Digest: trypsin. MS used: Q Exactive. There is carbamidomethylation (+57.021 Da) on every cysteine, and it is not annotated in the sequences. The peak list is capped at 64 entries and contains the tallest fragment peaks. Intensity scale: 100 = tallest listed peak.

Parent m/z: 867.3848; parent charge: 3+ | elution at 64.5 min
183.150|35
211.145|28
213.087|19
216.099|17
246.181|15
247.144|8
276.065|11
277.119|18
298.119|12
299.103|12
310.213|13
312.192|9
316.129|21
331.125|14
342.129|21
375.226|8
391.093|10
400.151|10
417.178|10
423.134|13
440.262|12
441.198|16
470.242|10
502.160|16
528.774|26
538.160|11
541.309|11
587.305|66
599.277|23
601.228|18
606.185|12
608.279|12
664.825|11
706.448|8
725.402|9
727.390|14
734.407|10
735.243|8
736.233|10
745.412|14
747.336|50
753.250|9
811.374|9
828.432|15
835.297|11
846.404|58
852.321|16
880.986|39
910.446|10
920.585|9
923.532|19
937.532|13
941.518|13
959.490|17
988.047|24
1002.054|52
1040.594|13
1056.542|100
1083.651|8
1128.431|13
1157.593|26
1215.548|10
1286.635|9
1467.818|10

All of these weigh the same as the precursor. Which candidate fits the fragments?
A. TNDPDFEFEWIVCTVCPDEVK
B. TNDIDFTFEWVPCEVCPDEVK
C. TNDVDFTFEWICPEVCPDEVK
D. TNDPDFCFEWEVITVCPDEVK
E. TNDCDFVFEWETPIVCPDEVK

Final answer: E, TNDCDFVFEWETPIVCPDEVK. Matching the b and y ions to the spectrum gives 7 for A, 7 for B, 7 for C, 7 for D and 16 for E.

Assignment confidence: near certain
What each peak is: {"183.150": "PI-CO internal", "211.145": "PI internal", "213.087": "PD internal", "216.099": "b2", "246.181": "y2", "247.144": "FV internal", "276.065": "DC internal", "277.119": "FE internal", "298.119": "EW-H2O internal", "310.213": "PIV internal", "312.192": "TPI internal", "316.129": "EW internal", "331.125": "b3", "342.129": "PDE internal", "375.226": "y3", "391.093": "DCD internal", "417.178": "WET internal", "423.134": "CDF internal", "441.198": "PDEV internal", "470.242": "PIVC internal", "502.160": "CPDE internal", "528.774": "y9++", "538.160": "DCDF internal", "587.305": "y5", "606.185": "b5", "735.243": "b6-H2O", "736.233": "b6-NH3", "747.336": "y6", "753.250": "b6", "835.297": "b7-NH3", "846.404": "y7", "852.321": "b7", "959.490": "y8", "1056.542": "y9", "1128.431": "b9", "1157.593": "y10", "1286.635": "y11"}